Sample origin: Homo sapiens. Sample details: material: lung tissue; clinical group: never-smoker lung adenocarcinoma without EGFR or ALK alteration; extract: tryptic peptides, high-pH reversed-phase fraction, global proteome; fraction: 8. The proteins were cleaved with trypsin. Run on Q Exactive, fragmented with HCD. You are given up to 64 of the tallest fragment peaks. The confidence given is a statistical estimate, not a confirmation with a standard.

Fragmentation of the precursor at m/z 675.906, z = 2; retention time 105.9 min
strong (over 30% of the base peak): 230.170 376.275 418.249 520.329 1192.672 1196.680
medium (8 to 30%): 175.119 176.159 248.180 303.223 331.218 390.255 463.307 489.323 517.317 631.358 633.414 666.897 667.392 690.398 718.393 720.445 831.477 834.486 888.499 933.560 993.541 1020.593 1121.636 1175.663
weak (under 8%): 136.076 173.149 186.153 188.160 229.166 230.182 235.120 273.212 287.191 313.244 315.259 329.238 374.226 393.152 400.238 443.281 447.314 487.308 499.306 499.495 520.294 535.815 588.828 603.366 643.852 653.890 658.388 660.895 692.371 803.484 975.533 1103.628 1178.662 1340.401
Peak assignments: 230.170 cleaved tag, 303.223 a(1), 331.218 b(1), 376.275 y(1), 390.255 a(2), 400.238 b(2)-H2O, 418.249 b(2), 463.307 y(2), 489.323 a(3), 499.306 b(3)-H2O, 517.317 b(3), 520.329 y(3), 603.366 a(4), 631.358 b(4), 633.414 y(4), 666.897 precursor-H2O 2+, 667.392 precursor-NH3 2+, 690.398 a(5), 718.393 b(5), 720.445 y(5), 803.484 a(6), 831.477 b(6), 834.486 y(6), 888.499 b(7), 933.560 y(7), 975.533 b(8), 1020.593 y(8)
Sequences that fit: {"[TMT6plex]-TSVNSLGSK[TMT6plex]": "99%"}
PTMs: a TMT 6/10/11-plex tag on the N-terminus and a TMT 6/10/11-plex tag on K9; Chemical formula: C52[13C]8H105N13[15N]2O19; Calculated mass: 1349.7920 Da; Intensity explained: 66%; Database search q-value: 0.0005; From protein: Endonuclease domain-containing 1 protein (ENDOD1, O94919); Termini: one end was not made by the enzyme